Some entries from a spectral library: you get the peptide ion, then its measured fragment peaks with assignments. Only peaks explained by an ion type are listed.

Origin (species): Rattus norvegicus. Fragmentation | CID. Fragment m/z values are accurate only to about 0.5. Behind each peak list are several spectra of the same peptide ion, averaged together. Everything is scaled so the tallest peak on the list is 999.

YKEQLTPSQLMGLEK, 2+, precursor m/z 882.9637
<pre>
292.2/49 (b(2))
421.3/74 (b(3))
532.4/34 (b(4)-NH3)
577.3/51 (y(5))
644.4/39 (b(5)-H2O)
645.4/112 (b(5)-NH3)
646.4/39 (b(5)-NH3 iso1)
662.5/120 (b(5))
663.5/34 (b(5) iso1)
690.4/50 (y(6))
745.3/176 (b(6)-H2O)
763.4/315 (b(6))
764.4/99 (b(6) iso1)
818.5/43 (y(7))
873.9/137 (precursor-H2O^2)
905.4/32 (y(8))
984.4/35 (y(9)-H2O)
1002.4/999 (y(9))
1003.5/314 (y(9) iso1)
1103.5/588 (y(10))
1104.5/191 (y(10) iso1)
1188.6/48 (b(10))
1216.6/191 (y(11))
1217.6/70 (y(11) iso1)
1319.6/58 (b(11))
1327.6/68 (y(12)-NH3)
1328.7/32 (y(12)-NH3 iso1)
1344.7/83 (y(12))
1345.7/44 (y(12) iso1)
1455.7/69 (y(13)-H2O)
1473.7/186 (y(13))
1474.7/94 (y(13) iso1)
1489.6/60 (b(13))
1618.7/49 (b(14))
</pre>
How sure: 0.99

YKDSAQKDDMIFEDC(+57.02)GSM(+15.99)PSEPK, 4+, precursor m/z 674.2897
<pre>
226.2/64 (y(2)-H2O)
244.2/187 (y(2))
557.3/312 (y(5))
558.3/74 (y(5) iso1)
591.9/46 (b(10)^2)
648.3/227 (b(11)^2)
664.7/332 (b(17)^3)
704.3/96 (y(6))
722.1/91 (b(12)^2)
786.4/112 (b(13)^2)
791.4/44 (y(7))
818.0/999 (b(21)^3)
844.1/113 (b(14)^2)
848.2/91 (y(8))
924.2/93 (b(15)^2)
952.6/67 (b(16)^2)
1069.4/170 (b(18)^2)
</pre>
How sure: 0.99